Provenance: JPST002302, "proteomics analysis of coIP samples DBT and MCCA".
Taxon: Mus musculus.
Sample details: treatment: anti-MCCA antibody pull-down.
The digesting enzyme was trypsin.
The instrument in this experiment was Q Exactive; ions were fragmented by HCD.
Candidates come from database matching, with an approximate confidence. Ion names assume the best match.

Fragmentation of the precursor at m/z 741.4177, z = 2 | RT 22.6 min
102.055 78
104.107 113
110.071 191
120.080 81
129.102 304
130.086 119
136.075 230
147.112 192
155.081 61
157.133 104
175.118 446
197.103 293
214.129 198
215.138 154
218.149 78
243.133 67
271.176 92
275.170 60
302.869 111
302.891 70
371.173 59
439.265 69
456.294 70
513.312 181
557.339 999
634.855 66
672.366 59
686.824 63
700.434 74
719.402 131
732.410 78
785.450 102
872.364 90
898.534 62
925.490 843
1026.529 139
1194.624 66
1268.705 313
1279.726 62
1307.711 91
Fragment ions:
- y1 +R, 175.118
- y4 +PAL, 456.294
- y5 +T, 557.339
- y6 +D, 672.366
- y7 +L, 785.450
- y8 +I, 898.534
- y11 +PC[+57.0215]L, 1268.705
- y11++, 634.855
- b2 +GR, 214.129
- b8, 925.490
- b9 +T, 1026.529
- b11 +PA, 1194.624
- b12 +L, 1307.711
- y2-NH3, 271.176
- y4-NH3, 439.265
- b2-NH3, 197.103
- prec-H2O++, 732.410
- internal PC[+57.0215]L, 371.173
Interpretation: GRPC[+57.0215]LILDTPALR
Confidence: firm, 99%
Alternative assignments: none in contention
Modifications: carbamidomethylation on C4
Calculated monoisotopic mass: 1480.8184 Da
Precursor error: +1.6 ppm
Explained intensity: 61%
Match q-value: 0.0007
From protein: Nebulette (Nebl, B7ZCI2)
Residues: 759-771